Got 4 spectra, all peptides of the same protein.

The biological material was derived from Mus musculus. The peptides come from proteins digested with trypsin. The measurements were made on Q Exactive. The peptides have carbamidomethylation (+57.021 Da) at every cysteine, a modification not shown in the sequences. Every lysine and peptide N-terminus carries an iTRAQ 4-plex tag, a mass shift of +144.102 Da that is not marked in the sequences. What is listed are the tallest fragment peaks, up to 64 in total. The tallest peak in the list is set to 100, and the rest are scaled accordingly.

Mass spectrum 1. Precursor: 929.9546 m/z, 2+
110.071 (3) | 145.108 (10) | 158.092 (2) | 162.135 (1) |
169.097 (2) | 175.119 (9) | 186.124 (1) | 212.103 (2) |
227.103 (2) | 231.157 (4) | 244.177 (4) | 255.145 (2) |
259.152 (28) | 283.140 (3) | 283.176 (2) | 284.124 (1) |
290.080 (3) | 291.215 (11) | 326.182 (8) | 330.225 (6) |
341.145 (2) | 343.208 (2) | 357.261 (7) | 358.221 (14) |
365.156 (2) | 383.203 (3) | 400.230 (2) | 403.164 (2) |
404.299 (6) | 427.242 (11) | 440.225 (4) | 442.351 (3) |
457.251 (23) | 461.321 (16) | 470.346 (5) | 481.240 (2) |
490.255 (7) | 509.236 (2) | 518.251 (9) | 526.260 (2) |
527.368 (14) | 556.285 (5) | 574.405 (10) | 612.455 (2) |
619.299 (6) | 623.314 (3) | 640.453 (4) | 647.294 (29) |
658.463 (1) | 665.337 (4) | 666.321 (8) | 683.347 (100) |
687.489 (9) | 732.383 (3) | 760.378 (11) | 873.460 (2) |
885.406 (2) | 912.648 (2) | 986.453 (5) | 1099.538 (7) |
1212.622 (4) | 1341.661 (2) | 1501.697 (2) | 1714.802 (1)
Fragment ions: 145.108 [tag ion] | 158.092 [y1-NH3] | 169.097 [PA internal] | 175.119 [y1] | 212.103 [GGP internal] | 227.103 [PE internal] | 231.157 [a1] | 259.152 [b1] | 283.140 [GGPA internal] | 284.124 [PEG internal] | 290.080 [CE internal] | 326.182 [y3-NH3] | 330.225 [a2] | 341.145 [PEGG internal] | 343.208 [y3] | 358.221 [b2] | 383.203 [y4-NH3] | 400.230 [y4] | 403.164 [CEI internal] | 440.225 [y5-NH3] | 457.251 [y5] | 490.255 [a3] | 509.236 [PEGGPA internal] | 518.251 [b3] | 619.299 [a4] | 647.294 [b4] | 665.337 [y7-H2O] | 666.321 [y7-NH3] | 683.347 [y7] | 732.383 [a5] | 760.378 [b5] | 873.460 [b6] | 885.406 [y9] | 986.453 [y10] | 1099.538 [y11] | 1212.622 [y12] | 1341.661 [y13] | 1501.697 [y14]
Best match: NVCEILTSDPEGGPAR, near certain

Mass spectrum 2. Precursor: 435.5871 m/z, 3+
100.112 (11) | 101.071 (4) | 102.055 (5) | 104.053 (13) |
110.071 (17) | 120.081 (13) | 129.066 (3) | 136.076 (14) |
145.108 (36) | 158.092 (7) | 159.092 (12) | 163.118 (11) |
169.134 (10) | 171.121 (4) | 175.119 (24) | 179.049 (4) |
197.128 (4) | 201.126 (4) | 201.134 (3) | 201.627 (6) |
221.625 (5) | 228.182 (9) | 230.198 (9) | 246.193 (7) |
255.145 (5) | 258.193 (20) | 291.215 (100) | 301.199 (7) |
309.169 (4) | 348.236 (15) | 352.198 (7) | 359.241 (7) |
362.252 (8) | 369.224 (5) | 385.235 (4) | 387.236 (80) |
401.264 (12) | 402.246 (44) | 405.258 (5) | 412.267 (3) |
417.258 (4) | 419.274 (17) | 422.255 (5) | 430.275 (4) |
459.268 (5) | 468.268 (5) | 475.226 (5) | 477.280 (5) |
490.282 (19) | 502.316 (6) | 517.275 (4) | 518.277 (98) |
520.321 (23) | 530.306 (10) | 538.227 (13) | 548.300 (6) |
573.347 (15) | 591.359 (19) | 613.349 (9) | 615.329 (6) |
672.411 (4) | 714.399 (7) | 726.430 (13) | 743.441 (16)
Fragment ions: 101.071 [imm(Q)] | 102.055 [imm(E)] | 104.053 [imm(M)] | 145.108 [tag ion] | 169.134 [PV-CO internal] | 197.128 [PV internal] | 201.627 [y2-NH3++] | 230.198 [a1] | 258.193 [b1] | 291.215 [y1] | 359.241 [a2] | 369.224 [b2-H2O] | 385.235 [y6-H2O++] | 387.236 [b2] | 401.264 [y2-H2O] | 402.246 [y2-NH3] | 419.274 [y2] | 490.282 [a3] | 502.316 [y3-H2O] | 518.277 [b3] | 520.321 [y3] | 573.347 [y4-H2O] | 591.359 [y4] | 615.329 [b4] | 672.411 [y5-H2O] | 714.399 [b5]
Best match: IEMPVATQK, near certain

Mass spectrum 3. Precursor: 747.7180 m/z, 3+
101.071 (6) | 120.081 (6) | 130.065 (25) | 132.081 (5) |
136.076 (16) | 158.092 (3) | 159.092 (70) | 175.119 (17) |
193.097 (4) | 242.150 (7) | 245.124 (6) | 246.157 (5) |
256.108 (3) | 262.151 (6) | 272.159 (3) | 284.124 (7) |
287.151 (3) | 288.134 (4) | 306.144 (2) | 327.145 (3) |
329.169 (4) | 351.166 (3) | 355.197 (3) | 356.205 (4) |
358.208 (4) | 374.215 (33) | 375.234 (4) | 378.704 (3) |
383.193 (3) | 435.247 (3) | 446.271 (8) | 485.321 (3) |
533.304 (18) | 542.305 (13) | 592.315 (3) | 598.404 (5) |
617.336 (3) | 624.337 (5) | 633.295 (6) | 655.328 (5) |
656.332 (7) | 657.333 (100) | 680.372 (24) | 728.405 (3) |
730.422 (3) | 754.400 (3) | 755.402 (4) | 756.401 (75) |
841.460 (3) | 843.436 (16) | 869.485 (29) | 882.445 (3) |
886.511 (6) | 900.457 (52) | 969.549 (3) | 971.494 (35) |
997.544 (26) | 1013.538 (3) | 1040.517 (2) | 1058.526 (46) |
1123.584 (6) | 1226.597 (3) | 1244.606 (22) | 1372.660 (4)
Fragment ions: 101.071 [imm(Q)] | 120.081 [imm(F)] | 136.076 [imm(Y)] | 158.092 [y1-NH3] | 159.092 [imm(W)] | 175.119 [y1] | 242.150 [LQ internal] | 245.124 [y2-NH3] | 246.157 [b1] | 262.151 [y2] | 272.159 [SAL internal] | 284.124 [PAD internal] | 288.134 [FSA-H2O internal] | 306.144 [FSA internal] | 356.205 [b2-H2O] | 358.208 [y3-NH3] | 374.215 [b2] | 375.234 [y3] | 383.193 [PADV internal] | 446.271 [y4] | 533.304 [y5] | 542.305 [b4] | 624.337 [PADVLQ internal] | 657.333 [b5] | 680.372 [y6] | 728.405 [a6] | 756.401 [b6] | 843.436 [y7] | 869.485 [b7] | 882.445 [y8-H2O] | 900.457 [y8] | 969.549 [a8] | 971.494 [y9] | 997.544 [b8] | 1040.517 [y10-H2O] | 1058.526 [y10] | 1226.597 [y11-H2O] | 1244.606 [y11] | 1372.660 [y12]
Best match: TQPADVLQWSAGYFSALSR, near certain

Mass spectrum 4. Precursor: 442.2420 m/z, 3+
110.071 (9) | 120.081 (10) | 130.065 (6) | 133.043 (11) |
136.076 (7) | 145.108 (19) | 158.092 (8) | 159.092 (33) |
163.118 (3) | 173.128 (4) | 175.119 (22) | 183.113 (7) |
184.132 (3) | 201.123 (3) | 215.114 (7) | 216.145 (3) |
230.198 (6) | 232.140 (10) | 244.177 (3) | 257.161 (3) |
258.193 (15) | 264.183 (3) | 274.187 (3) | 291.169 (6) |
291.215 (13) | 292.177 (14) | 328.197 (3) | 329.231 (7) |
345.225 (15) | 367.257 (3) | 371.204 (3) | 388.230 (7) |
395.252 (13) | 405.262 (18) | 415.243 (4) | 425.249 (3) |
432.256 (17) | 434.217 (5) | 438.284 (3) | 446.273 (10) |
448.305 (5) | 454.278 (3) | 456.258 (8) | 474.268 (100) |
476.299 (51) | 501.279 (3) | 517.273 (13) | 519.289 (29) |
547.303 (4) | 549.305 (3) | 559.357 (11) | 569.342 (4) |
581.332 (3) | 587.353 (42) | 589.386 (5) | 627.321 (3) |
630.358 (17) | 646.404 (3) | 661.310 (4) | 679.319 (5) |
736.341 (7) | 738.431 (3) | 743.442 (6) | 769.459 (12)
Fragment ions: 120.081 [imm(F)] | 133.043 [imm(C(cam))] | 145.108 [tag ion] | 158.092 [y1-NH3] | 175.119 [y1] | 215.114 [y2-NH3] | 232.140 [y2] | 264.183 [a1] | 292.177 [b1] | 328.197 [y3-NH3] | 345.225 [y3] | 405.262 [b2] | 432.256 [y4] | 448.305 [a3] | 476.299 [b3] | 501.279 [y5-H2O] | 517.273 [y10++] | 519.289 [y5] | 589.386 [b4] | 646.404 [b5] | 661.310 [y6-H2O] | 679.319 [y6] | 736.341 [y7]
Best match: FLALGCSSLGR, near certain

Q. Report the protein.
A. Ropporin-1-like protein (Ropn1l, Q9EQ00).

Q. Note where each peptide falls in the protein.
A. TQPADVLQWSAGYFSALSR (33-51), IEMPVATQK (61-69), FLALGCSSLGR (129-139), NVCEILTSDPEGGPAR (147-162).

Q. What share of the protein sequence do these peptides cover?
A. In residues: 55 of 218, or 25%.